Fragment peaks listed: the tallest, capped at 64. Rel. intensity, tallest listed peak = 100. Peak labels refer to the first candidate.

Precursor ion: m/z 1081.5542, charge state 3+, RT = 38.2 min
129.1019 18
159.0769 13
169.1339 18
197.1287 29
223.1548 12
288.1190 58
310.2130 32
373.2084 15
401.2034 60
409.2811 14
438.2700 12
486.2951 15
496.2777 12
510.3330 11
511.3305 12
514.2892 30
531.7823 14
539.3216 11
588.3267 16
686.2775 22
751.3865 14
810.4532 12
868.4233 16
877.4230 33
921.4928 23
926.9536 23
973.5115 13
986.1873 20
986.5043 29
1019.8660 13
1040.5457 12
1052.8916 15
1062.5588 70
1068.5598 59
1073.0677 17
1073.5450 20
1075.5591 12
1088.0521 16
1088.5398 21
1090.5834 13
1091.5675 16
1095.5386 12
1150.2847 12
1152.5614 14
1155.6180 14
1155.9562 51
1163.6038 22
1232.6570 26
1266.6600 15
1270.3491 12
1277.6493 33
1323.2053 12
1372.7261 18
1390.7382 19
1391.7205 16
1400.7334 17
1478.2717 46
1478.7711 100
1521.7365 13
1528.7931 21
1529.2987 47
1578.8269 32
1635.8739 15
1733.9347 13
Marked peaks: 1062.5588 y9; 531.7823 y9++; 1163.6038 y10; 1277.6493 y11; 1390.7382 y12; 1088.0521 y19++; 588.3267 b5; 751.3865 b6; 921.4928 b8; 1068.5598 b9; 877.4230 b15++; 926.9536 b16++; 129.1019 y1-H2O; 1372.7261 y12-H2O; 1152.5614 y20-H2O++; 868.4233 b15-H2O++; 223.1548 a2; 288.1190 internal GTE; 686.2775 internal PGTEWD
Matches: {"HISHLYGLFPGTEWDVLNTPEYAEAVRK": 0.90}
Modified residues: none | Chemical formula: C150H220N38O43 | Calculated monoisotopic mass: 3241.6196 Da | Matched intensity: 34% | Backbone bonds with an ion: 9 of 27 | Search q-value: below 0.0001 | Source protein: Glycoside hydrolase family 95 (Amuc_0186, B2UM81) | Protein's organism: Akkermansia muciniphila | Order not fixed by the main ion series: H1-L5, G7-L8, P10-D15, P20-K28

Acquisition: The sample comes from Akkermansia muciniphila ATCC BAA-835. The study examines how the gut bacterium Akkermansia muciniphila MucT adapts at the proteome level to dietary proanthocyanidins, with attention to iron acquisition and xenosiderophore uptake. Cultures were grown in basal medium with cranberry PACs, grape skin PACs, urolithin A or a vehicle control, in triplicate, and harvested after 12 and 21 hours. Recorded for this sample: strain: MucT (ATCC BAA-835); material: cells; medium: basal medium; treatment: vehicle control; time: 21 h. The protease used was trypsin. The measurements used Orbitrap Exploris 480 as the mass spectrometer and HCD for fragmentation.